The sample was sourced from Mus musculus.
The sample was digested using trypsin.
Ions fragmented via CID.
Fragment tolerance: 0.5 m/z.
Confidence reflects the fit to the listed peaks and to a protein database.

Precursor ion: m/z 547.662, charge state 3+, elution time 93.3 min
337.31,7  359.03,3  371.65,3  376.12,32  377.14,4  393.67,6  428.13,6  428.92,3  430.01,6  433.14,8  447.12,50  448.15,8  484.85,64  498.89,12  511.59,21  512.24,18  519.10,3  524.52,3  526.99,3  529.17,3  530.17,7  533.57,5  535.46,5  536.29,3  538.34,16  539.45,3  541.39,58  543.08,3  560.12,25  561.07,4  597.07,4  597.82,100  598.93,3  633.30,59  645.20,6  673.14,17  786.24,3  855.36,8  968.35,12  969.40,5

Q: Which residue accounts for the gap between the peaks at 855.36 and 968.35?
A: That is a gap of 112.99, so it matches leucine or isoleucine (L/I) (residue mass 113.08).

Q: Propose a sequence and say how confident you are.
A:
1) [+229.1629]-QWTPLIILANSR - confident

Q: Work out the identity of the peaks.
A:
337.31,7 [y6++]  359.03,3 [y3-NH3]  371.65,3 [?]  376.12,32 [y3]  377.14,4 [y3 iso1]  393.67,6 [y7++]  428.13,6 [?]  428.92,3 [?]  430.01,6 [?]  433.14,8 [?]  447.12,50 [y4]  448.15,8 [y4 iso1]  484.85,64 [b6++]  498.89,12 [y9++]  511.59,21 [?]  512.24,18 [?]  519.10,3 [?]  524.52,3 [?]  526.99,3 [?]  529.17,3 [?]  530.17,7 [?]  533.57,5 [?]  535.46,5 [?]  536.29,3 [?]  538.34,16 [?]  539.45,3 [?]  541.39,58 [b7++]  543.08,3 [?]  560.12,25 [y5]  561.07,4 [y5 iso1]  597.07,4 [?]  597.82,100 [b8++]  598.93,3 [?]  633.30,59 [b9++]  645.20,6 [b3]  673.14,17 [y6]  786.24,3 [y7]  855.36,8 [b5]  968.35,12 [b6]  969.40,5 [b6 iso1]

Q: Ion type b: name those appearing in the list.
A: b3, b5, b6, b7, b8 and b9.

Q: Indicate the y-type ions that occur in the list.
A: y3, y4, y5, y6, y7 and y9.